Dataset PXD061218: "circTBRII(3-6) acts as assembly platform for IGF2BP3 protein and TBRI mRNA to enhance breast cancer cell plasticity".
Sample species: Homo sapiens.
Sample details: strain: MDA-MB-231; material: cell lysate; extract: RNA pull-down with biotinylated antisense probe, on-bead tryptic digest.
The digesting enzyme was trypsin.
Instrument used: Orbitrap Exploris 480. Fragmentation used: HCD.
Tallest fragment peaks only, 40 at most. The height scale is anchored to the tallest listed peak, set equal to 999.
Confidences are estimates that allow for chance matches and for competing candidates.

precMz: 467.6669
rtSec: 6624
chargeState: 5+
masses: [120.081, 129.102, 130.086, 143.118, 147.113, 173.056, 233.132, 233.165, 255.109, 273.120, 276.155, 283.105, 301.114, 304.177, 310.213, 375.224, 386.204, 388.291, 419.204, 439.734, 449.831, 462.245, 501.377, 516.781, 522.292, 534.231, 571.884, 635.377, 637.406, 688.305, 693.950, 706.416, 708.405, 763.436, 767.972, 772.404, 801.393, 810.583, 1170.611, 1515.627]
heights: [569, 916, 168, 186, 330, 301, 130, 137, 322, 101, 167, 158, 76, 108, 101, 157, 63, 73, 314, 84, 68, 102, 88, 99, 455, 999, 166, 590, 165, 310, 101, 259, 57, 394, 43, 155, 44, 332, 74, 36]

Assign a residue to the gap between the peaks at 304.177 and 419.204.
Observed difference: 115.027. Matching residue: aspartate (D). Residue mass: 115.027.

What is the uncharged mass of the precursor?
Multiplying (m/z − 1.00728) by 5 gives a neutral mass of 2333.298 Da.

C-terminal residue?
K = lysine.

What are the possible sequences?
1. RFDDPGLM[Oxidation]LMGFKPLVLLKK | 98%

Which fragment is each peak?
120.08: F immonium
129.10: y1-H2O
130.09: y1-NH3
147.11: y1
304.18: b2
310.21: internal PLV
388.29: y3
419.20: b3
501.38: y4
534.23: b4
571.88: y10^2
637.41: y11^2
688.31: b6
693.95: y12^2
801.39: b7
810.58: y7

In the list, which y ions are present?
y1, y3, y4, y7, y10, y11 and y12.

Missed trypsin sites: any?
n = 2; after R1 and K19.

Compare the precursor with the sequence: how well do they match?
Since the calculated m/z is 467.6673, the error works out to -1.0 ppm.

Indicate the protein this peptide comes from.
X-ray repair cross-complementing protein 6 (XRCC6, P12956), residues 339 to 358.